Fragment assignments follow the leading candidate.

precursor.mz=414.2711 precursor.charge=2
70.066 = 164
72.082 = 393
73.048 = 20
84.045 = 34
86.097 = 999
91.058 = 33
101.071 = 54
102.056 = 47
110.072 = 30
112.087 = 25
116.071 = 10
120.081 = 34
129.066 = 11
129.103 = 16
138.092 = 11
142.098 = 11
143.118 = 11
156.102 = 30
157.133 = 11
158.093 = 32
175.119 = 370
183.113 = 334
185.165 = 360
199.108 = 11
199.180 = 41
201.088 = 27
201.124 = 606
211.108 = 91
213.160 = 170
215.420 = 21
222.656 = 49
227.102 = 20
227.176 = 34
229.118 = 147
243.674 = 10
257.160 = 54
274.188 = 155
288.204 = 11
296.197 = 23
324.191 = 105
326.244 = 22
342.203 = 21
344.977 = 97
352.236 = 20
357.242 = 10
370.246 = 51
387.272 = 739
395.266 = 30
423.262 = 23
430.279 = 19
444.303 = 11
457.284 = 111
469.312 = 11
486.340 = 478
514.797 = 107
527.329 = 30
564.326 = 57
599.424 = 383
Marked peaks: y1 +R (175.119), y2 +V (274.188), y3 +L (387.272), y4 +V (486.340), y4++ (243.674), y5 +L (599.424), b2 +EV (229.118), b3 +L (342.203), y1-NH3 (158.093), y2-NH3 (257.160), y3-NH3 (370.246), y4-NH3 (469.312), b2-H2O (211.108), b3-H2O (324.191), b4-H2O (423.262), a1 (102.056), a2 (201.124), VL-CO internal (185.165), VL internal (213.160), LVL internal (326.244), immonium V (72.082), immonium E-H2O (84.045), immonium L/I (86.097), immonium R-NH3 (112.087)
Rank 1: EVLVLVR
ID confidence: firm, 99%
Calculated mass: 826.5276 Da
Mass error: +0.0 ppm
Intensity explained: 78%
Bonds covered: 5 of 6
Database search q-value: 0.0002
Species: Frankia alni
Observed mass: 826.528 Da
Order not shown by the fragments: E1-V2

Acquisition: The sample was sourced from Frankia alni ACN14a. Sample details: strain: ACN14a. The proteins were cleaved with trypsin. Instrument: Q Exactive.